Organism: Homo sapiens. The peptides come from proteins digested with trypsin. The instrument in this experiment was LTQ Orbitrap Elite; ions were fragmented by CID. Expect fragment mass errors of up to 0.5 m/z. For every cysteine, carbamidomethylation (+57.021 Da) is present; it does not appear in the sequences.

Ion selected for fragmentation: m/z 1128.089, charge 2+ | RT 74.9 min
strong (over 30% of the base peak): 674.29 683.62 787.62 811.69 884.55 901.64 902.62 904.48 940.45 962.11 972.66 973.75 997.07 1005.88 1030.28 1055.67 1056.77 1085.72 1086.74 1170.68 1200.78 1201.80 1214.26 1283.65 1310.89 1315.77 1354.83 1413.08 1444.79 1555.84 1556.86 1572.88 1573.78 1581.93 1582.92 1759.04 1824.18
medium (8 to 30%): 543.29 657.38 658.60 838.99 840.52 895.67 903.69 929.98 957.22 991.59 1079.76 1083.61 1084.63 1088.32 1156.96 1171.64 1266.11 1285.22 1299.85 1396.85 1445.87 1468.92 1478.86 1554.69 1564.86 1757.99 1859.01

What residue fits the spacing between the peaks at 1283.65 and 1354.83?
It works out to 71.18, which fits alanine (A) (residue mass 71.04).

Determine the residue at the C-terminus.
K, that is, lysine.

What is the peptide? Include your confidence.
  PVSLTGKQEDDLANINQWVK | 99%

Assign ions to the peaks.
y18^2 1030.28, b11 1170.68, y9 1085.72, b10 1055.67, y10 1200.78, b15 1581.93, b15 iso1 1582.92, b13 1354.83, b12 1283.65, y13 1572.88, y8 972.66, y9 iso1 1086.74, y7 901.64, y10 iso1 1201.80, y11 1315.77, b7 683.62, y13 iso1 1573.78, b10 iso1 1056.77, b8 811.69, y6 787.62, y12 1444.79, y8 iso1 973.75, b15-NH3 1564.86, b11 iso1 1171.64, y16^2 929.98, y5-NH3 657.38, b14 1468.92, y12 iso1 1445.87, y15 1757.99, y19^2 1079.76, y16 1859.01

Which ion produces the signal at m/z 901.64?
m/z: 901.64 | Ion: y7 | Description: the last 7 residues (NINQWVK), charge 1+

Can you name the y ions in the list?
y6, y7, y8, y9, y10, y11, y12, y13, y15, y16, y18 and y19.

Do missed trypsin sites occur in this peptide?
1 altogether: after K7.

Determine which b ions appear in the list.
b7, b8, b10, b11, b12, b13, b14 and b15.